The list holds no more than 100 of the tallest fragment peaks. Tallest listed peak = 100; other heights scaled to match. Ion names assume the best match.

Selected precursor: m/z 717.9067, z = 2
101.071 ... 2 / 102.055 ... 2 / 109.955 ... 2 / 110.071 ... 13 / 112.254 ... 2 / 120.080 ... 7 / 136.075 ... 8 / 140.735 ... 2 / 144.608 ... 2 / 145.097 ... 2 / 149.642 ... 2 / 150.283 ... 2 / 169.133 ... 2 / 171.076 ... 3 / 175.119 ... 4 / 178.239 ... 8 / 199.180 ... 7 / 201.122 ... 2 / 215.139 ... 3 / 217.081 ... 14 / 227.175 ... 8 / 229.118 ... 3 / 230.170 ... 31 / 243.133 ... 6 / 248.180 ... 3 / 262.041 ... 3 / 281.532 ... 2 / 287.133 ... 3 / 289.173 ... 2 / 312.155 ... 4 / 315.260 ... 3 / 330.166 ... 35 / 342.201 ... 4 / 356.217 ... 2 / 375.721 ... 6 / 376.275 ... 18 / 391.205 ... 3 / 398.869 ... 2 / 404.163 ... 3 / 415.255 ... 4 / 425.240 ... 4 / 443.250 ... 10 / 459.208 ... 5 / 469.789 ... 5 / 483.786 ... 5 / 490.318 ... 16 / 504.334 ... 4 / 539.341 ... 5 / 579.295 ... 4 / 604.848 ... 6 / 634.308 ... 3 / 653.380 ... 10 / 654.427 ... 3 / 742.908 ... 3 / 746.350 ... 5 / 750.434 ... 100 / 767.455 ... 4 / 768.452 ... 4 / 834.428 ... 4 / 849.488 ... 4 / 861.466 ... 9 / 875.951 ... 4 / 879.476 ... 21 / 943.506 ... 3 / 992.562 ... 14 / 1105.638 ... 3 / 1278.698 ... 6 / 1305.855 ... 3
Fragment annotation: y1+ +K(tmt) = 376.275 | y2+ +N = 490.318 | y3+ +Y = 653.380 | y4+ +P = 750.434 | y5+ +E = 879.476 | y6+ +L = 992.562 | y7+ +L = 1105.638 | b2+ +TD = 217.081 | b3+ +L = 330.166 | b4+ +L = 443.250 | y5-H2O+ = 861.466 | b3-H2O+ = 312.155 | b4-H2O+ = 425.240 | a4+ = 415.255 | internal LL-CO = 199.180 | internal DL-CO = 201.122 | internal LE-CO = 215.139 | internal LL = 227.175 | internal DL = 229.118 | internal LE = 243.133 | internal DLL = 342.201 | internal LLE = 356.217 | E immonium = 102.055 | Y immonium = 136.075 | cleaved tag = 230.170
Best match: TDLLLEPYNK(tmt) [high]
Modifications: a TMT 6/10/11-plex tag on K10
Formula: C63[13C]4H108N13[15N]O20
Share of listed intensity explained: 68%
Bonds covered: 8 of 9
Species: Felis catus
Neutral mass: 1433.799 Da

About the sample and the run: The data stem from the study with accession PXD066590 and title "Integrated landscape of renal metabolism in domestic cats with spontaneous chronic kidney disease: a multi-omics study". Derived from Felis catus. Sample conditions: material: kidney medulla. Digestion of the proteins employed trypsin. These spectra were measured on Orbitrap Fusion Lumos.